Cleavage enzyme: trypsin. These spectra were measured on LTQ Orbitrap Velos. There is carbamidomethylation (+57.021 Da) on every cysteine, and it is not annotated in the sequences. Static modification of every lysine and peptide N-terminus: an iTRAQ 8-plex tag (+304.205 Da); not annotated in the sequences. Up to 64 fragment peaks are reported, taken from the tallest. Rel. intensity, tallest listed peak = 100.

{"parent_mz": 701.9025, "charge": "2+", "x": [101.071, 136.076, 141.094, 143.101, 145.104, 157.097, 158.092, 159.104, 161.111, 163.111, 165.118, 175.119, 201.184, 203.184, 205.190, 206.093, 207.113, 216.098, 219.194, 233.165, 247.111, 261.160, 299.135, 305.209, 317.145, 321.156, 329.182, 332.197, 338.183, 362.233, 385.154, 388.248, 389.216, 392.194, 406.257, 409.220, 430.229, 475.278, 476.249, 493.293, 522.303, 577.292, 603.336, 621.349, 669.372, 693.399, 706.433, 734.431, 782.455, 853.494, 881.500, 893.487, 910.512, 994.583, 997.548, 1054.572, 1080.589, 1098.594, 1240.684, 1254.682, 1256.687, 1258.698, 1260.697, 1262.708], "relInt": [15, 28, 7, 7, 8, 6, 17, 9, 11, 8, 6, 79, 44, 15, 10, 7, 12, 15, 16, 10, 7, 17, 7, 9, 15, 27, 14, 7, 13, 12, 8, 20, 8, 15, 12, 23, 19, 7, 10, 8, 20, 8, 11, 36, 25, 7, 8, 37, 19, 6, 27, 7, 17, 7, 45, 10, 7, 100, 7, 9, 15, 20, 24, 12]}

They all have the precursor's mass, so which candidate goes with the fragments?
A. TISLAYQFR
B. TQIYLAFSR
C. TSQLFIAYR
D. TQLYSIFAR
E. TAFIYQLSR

Choice C (TSQLFIAYR).

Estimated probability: 99%
Peak identities: 175.119: y1; 338.183: y2; 409.220: y3; 522.303: y4; 669.372: y5; 782.455: y6; 910.512: y7; 997.548: y8; 406.257: b1; 493.293: b2; 621.349: b3; 734.431: b4; 881.500: b5; 994.583: b6; 158.092: y1-NH3; 321.156: y2-NH3; 392.194: y3-NH3; 893.487: y7-NH3; 475.278: b2-H2O; 603.336: b3-H2O; 693.399: p-NH3^2; 216.098: internal SQ; 233.165: internal LF-CO; 261.160: internal LF; 329.182: internal SQL; 332.197: internal FIA; 389.216: internal QLF; 476.249: internal SQLF; 101.071: immonium Q; 136.076: immonium Y